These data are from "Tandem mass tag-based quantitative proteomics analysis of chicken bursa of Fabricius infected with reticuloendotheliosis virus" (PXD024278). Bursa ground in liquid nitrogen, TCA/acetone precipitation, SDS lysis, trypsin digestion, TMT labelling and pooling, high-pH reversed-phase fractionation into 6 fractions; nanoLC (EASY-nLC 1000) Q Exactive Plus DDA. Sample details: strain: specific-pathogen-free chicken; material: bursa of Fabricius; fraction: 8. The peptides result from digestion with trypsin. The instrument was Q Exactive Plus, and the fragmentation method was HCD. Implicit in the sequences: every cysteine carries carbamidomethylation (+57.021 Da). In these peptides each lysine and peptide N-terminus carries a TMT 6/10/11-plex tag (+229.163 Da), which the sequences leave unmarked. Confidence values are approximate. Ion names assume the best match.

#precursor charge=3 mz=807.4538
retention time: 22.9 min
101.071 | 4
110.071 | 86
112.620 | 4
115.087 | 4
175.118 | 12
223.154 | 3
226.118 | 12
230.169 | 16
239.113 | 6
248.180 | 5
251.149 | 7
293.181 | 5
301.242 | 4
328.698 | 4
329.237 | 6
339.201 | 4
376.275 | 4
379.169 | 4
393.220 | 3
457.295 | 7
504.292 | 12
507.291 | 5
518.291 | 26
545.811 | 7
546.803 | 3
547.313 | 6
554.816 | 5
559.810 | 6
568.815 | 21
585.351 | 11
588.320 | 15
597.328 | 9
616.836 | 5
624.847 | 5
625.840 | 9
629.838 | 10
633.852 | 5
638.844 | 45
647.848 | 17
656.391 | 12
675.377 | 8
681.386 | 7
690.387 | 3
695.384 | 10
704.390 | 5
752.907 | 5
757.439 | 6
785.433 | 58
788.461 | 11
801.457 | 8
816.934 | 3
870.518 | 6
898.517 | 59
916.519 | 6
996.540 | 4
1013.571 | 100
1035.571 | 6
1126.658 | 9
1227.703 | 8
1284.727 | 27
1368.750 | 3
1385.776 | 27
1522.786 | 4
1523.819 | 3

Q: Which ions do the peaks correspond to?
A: 175.118 is y1, 547.313 is y5, 675.377 is y6, 788.461 is y7, 916.519 is y8, 1013.571 is y9, 507.291 is y9++, 1126.658 is y10, 1227.703 is y11, 1284.727 is y12, 1385.776 is y13, 329.237 is b1, 457.295 is b2, 585.351 is b3, 656.391 is b4, 785.433 is b5, 898.517 is b6, 1035.571 is b7, 518.291 is b7++, 568.815 is b8++, 597.328 is b9++, 647.848 is b10++, 704.390 is b11++, 996.540 is y9-NH3, 1368.750 is y13-NH3, 559.810 is b8-H2O++, 588.320 is b9-H2O++, 638.844 is b10-H2O++, 695.384 is b11-H2O++, 301.242 is a1, 757.439 is a5, 870.518 is a6, 223.154 is internal LH-CO, 226.118 is internal PQ, 239.113 is internal HT, 251.149 is internal LH, 339.201 is internal LPQ, 101.071 is Q immonium, 110.071 is H immonium, 230.169 is whole tag

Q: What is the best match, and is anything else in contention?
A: VQQAELHTGTLPQIQSTALR
Posterior probability: 0.99
Next best: nothing close

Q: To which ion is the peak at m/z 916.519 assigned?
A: Peak at m/z 916.519, assigned y8: the last 8 residues (QIQSTALR), charge 1+.

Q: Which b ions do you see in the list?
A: b1, b2, b3, b4, b5, b6, b7, b8, b9, b10 and b11.

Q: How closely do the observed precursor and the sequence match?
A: m/z (calc) = 807.4535; error = +0.4 ppm.

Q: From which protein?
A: Acetyl-CoA carboxylase (ACAC, P11029), residues 826 to 845 (shared; other genes: 1).